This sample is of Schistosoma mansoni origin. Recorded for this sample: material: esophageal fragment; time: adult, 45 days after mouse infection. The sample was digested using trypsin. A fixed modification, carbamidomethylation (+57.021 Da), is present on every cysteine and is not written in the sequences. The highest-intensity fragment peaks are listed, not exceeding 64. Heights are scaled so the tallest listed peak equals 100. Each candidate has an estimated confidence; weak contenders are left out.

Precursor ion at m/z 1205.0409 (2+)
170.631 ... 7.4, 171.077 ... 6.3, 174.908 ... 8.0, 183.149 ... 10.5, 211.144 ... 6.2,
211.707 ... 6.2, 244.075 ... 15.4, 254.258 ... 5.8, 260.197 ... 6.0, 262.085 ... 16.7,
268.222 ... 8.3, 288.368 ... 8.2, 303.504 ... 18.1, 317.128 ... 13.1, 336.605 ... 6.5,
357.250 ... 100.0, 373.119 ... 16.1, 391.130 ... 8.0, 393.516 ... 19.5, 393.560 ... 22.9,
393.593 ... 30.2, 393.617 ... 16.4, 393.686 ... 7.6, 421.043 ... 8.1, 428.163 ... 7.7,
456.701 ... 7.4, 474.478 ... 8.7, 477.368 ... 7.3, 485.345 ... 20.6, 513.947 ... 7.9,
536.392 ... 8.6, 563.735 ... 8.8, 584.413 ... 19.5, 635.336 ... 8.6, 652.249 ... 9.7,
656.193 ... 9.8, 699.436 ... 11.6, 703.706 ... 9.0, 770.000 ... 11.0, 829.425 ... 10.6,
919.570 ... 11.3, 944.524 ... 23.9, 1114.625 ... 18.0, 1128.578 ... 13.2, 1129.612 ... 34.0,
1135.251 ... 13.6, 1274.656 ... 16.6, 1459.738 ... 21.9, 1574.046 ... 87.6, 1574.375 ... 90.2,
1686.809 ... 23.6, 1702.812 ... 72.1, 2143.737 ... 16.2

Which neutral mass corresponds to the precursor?
With 1.00728 as the proton mass, (m/z − 1.00728) × 2 = 2408.067 Da.

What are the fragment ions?
y2 260.20 | y3 357.25 | y4 485.35 | y5 584.41 | y6 699.44 | y8 944.52 | y10 1114.63 | y11 1274.66 | y13 1459.74 | y15 1702.81 | b2 262.09 | b3 391.13 | b2-H2O 244.08 | b3-H2O 373.12 | internal CGV 317.13

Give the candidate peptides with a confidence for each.
CTECGVNENACGLMNDVKPLK (99%)

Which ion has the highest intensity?
It is y3 at m/z 357.250: the last 3 residues (PLK), charge 1+.